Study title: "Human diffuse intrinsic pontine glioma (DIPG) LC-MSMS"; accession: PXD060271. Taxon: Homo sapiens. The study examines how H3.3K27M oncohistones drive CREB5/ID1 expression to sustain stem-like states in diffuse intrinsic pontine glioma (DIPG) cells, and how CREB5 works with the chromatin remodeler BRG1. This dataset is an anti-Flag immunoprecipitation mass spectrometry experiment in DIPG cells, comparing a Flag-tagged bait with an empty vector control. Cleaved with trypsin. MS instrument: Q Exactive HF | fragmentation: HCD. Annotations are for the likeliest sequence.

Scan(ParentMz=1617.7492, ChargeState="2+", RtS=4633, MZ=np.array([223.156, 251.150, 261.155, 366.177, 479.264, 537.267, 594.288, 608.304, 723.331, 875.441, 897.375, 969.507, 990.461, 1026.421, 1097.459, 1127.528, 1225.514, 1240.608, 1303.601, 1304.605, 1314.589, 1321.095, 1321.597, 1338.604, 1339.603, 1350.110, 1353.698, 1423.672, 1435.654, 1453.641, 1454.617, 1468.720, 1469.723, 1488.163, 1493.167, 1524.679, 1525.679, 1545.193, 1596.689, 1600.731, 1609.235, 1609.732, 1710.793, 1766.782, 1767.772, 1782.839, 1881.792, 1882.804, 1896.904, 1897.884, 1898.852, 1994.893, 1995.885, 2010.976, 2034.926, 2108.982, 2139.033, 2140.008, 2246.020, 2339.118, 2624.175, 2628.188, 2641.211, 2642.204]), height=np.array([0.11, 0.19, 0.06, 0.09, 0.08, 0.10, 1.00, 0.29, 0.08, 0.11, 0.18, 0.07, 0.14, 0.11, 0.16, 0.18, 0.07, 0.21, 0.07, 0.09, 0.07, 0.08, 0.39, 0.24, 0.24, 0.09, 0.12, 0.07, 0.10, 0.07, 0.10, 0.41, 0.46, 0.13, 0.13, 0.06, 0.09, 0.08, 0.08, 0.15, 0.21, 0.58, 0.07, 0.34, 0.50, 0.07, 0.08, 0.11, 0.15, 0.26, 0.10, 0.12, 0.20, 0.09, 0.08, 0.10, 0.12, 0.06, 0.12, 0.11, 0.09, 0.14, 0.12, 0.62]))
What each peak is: y2 261.155 | y4 537.267 | y5 608.304 | y6 723.331 | y7 897.375 | y8 1026.421 | y9 1097.459 | y10 1225.514 | y11 1338.604 | y12 1453.641 | y13 1524.679 | y16 1766.782 | y17 1881.792 | y18 1994.893 | y24 2641.211 | y24++ 1321.095 | b2 251.150 | b3 366.177 | b4 479.264 | b5 594.288 | b9 990.461 | b10 1127.528 | b11 1240.608 | b12 1353.698 | b13 1468.720 | b16 1710.793 | b18 1896.904 | y24-NH3 2624.175 | a2 223.156 | parent-NH3++ 1609.235 | y11 M+1 1339.603 | b13 M+1 1469.723 | y13 M+1 1525.679 | parent-NH3++ M+1 1609.732 | y16 M+1 1767.772 | y17 M+1 1882.804 | y18 M+1 1995.885
Ranked matches:
1. HIDIDPNNAHILDGNAADLQAEC(+71.04)DAFENK, probability 0.90
Mass error: +4.8 ppm
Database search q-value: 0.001
Source protein: Glucosamine-6-phosphate deaminase 2 (GNPDA2, Q8TDQ7)
Residues: 96-124
Organism: Homo sapiens
Observed mass: 3233.484 Da
Order taken from the database: H1-I2, P6-A9, G14-A16, F26-E27, N28-K29